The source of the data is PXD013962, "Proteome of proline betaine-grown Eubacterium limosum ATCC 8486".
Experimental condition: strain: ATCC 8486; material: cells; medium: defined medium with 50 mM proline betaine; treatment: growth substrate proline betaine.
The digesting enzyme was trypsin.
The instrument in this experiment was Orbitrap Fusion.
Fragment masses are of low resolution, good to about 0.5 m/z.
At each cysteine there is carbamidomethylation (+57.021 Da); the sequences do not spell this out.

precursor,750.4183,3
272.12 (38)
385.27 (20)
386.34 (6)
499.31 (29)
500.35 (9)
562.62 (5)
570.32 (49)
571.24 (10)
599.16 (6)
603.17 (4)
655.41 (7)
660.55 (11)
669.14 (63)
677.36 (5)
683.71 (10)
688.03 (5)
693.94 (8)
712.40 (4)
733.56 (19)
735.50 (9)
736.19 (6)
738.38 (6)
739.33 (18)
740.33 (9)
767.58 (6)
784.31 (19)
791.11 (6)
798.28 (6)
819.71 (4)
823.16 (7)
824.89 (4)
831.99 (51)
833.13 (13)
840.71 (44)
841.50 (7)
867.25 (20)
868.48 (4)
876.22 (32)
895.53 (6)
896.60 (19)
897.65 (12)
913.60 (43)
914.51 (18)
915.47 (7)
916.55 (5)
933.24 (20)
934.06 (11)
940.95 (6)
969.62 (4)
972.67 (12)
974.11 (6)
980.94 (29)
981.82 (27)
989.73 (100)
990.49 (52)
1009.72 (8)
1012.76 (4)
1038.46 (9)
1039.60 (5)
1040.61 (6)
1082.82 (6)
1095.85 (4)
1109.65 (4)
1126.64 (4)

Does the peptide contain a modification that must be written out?
None to report.

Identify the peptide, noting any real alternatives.
GLWNKPTVLNNVETLANIPR, 99%

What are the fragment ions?
m/z 272.12: y2 +PR
m/z 385.27: y3 +I
m/z 499.31: y4 +N
m/z 570.32: y5 +A
m/z 913.60: y8 +ETL
m/z 1012.76: y9 +V
m/z 1126.64: y10 +N
m/z 677.36: y12^2 +LN
m/z 693.94: y18^3
m/z 599.16: b5
m/z 896.60: b8 +PTV
m/z 1009.72: b9 +L
m/z 562.62: b10^2 +N
m/z 669.14: b12^2 +NV
m/z 733.56: b13^2 +E
m/z 840.71: b15^2 +TL
m/z 876.22: b16^2 +A
m/z 933.24: b17^2 +N
m/z 989.73: b18^2 +I
m/z 1038.46: b19^2 +P
m/z 895.53: y8-H2O
m/z 1109.65: y10-NH3
m/z 867.25: b16-H2O^2
m/z 784.31: y7 or b14^2
m/z 386.34: y3+i
m/z 500.35: y4+i
m/z 571.24: y5+i
m/z 897.65: b8+i
m/z 914.51: y8+i

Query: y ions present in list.
y2, y3, y4, y5, y8, y9, y10, y12 and y18.

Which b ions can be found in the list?
b5, b8, b9, b10, b12, b13, b15, b16, b17, b18 and b19.

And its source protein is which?
NADH dehydrogenase (B2M23_16040, A0AAC9W4I4), residues 309 to 328; the same sequence is also encoded elsewhere (other genes: 2).